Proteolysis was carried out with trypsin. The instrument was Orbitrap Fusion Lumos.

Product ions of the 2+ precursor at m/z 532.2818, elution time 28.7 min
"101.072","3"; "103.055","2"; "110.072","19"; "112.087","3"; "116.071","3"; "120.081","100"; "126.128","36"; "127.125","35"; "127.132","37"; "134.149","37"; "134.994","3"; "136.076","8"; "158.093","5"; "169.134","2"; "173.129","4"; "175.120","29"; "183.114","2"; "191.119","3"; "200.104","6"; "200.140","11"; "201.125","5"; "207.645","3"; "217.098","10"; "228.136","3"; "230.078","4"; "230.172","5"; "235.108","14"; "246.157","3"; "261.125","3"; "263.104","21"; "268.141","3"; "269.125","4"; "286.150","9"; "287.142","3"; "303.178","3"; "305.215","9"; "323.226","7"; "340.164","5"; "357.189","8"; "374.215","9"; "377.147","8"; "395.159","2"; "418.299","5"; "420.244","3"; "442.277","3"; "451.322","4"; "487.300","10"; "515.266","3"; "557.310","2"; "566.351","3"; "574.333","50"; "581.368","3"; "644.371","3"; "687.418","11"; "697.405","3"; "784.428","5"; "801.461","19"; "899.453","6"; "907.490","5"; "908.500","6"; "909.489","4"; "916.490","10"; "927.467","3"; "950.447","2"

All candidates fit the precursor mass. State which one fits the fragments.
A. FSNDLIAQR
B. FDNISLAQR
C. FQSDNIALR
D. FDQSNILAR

Select B (FDNISLAQR).

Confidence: 99%
Ion assignments: imm(Q) = 101.072, imm(R-NH3) = 112.087, imm(F) = 120.081, y1-NH3 = 158.093, internal-IS-CO = 173.129, y1 = 175.120, internal-IS-H2O = 183.114, internal-AQ = 200.104, internal-NI-CO = 200.140, internal-IS = 201.125, internal-NI = 228.136, internal-DN = 230.078, a2 = 235.108, b2 = 263.104, y2-NH3 = 286.150, y2 = 303.178, y3-NH3 = 357.189, y3 = 374.215, b3 = 377.147, y4 = 487.300, y5-NH3 = 557.310, y5 = 574.333, y6 = 687.418, y7-NH3 = 784.428, y7 = 801.461, y8-NH3 = 899.453, y8 = 916.490